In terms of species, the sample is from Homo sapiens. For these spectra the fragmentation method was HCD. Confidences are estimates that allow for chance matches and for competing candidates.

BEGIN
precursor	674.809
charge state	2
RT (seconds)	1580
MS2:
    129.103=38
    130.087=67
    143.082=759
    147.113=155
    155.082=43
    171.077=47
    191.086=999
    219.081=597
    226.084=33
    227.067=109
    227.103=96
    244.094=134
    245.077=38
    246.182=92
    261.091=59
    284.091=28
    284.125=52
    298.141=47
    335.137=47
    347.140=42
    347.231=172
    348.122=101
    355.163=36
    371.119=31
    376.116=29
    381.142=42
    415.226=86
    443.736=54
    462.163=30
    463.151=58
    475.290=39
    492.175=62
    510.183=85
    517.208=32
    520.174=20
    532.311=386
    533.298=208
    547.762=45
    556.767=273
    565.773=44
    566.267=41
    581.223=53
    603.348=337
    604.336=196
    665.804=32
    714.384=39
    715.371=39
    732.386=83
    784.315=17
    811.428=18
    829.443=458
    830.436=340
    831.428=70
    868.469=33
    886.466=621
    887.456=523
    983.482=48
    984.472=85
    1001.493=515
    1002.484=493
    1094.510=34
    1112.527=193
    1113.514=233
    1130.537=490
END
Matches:
* SMQ[Deamidated]DGPEAGQTVK (confidence 99%)
Modified residues: deamidation on Q3; Calculated mass: 1347.5976 Da; Source protein: Bis(5'-adenosyl)-triphosphatase (FHIT, P49789); Protein positions: 81-93; Measured neutral mass: 1347.603 Da; Stretches of unproven order: S1-M2
Marked peaks:
m/z 129.103: y1-H2O
m/z 130.087: y1-NH3
m/z 147.113: y1
m/z 155.082: int. GP
m/z 191.086: a2
m/z 219.081: b2
m/z 227.103: int. PE
m/z 245.077: int. Q[Deamidated]D
m/z 246.182: y2
m/z 261.091: int. MQ[Deamidated]
m/z 284.125: int. GPE
m/z 298.141: int. PEA
m/z 347.231: y3
m/z 348.122: b3
m/z 355.163: int. GPEA
m/z 376.116: int. MQ[Deamidated]D
m/z 415.226: y8²⁺
m/z 443.736: y9²⁺
m/z 463.151: b4
m/z 475.290: y4
m/z 492.175: a5
m/z 520.174: b5
m/z 532.311: y5
m/z 556.767: y11-H2O²⁺
m/z 565.773: y11²⁺
m/z 603.348: y6
m/z 665.804: prec-H2O²⁺
m/z 714.384: y7-H2O
m/z 715.371: y7-NH3
m/z 732.386: y7
m/z 811.428: y8-H2O
m/z 829.443: y8
m/z 886.466: y9
m/z 983.482: y10-H2O
m/z 984.472: y10-NH3
m/z 1001.493: y10
m/z 1112.527: y11-H2O
m/z 1113.514: y11-NH3
m/z 1130.537: y11